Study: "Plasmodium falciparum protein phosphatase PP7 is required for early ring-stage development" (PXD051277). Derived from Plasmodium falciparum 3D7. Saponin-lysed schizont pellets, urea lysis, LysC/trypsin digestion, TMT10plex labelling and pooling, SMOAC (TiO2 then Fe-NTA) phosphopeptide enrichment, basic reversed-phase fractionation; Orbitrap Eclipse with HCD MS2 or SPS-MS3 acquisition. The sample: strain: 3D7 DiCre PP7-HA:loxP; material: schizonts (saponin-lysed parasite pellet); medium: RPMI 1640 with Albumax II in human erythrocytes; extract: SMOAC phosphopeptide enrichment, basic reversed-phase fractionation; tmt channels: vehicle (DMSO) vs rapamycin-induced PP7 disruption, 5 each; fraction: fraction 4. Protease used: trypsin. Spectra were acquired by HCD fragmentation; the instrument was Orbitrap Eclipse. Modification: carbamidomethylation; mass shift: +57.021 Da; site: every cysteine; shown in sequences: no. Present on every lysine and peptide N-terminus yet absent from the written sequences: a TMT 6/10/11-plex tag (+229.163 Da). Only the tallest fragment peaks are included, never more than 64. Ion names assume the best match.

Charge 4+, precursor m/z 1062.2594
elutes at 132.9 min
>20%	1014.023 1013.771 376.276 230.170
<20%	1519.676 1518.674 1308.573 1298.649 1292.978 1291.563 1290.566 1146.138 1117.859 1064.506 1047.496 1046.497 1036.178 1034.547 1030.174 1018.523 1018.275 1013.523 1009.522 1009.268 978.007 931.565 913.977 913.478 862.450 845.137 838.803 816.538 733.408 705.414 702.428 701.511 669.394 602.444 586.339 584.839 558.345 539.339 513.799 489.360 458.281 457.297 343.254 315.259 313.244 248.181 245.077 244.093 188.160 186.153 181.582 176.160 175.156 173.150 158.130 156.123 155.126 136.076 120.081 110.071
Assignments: 376.28 is y_1, 489.36 is y_2, 602.44 is y_3, 701.51 is y_4, 816.54 is y_5, 931.57 is y_6, 702.43 is y_8++, 343.25 is b_1, 457.30 is b_2, 586.34 is b_3, 733.41 is b_4, 862.45 is b_5, 1064.51 is b_7, 1308.57 is b_9, 1046.50 is b_7-H2O, 1290.57 is b_9-H2O, 1291.56 is b_9-NH3, 1518.67 is b_11-H2O, 1519.68 is b_11-NH3, 315.26 is a_1, 558.35 is a_3, 705.41 is a_4, 244.09 is int(NE), 245.08 is int(DE), 120.08 is immonium F, 230.17 is tag ion, 1047.50 is b_7-H2O isotope
Best match: LNEFESDEDIDELS(ph)ES(ph)KEDKDDDVLIK 0.50; LNEFES(ph)DEDIDELS(ph)ESKEDKDDDVLIK 0.25; LNEFES(ph)DEDIDELSES(ph)KEDKDDDVLIK 0.25
The peaks do not settle the modification site.
Protein: Replication factor C subunit 1 (PF3D7_0219600, O96271); Location: 854-880; Observed mass: 4245.008 Da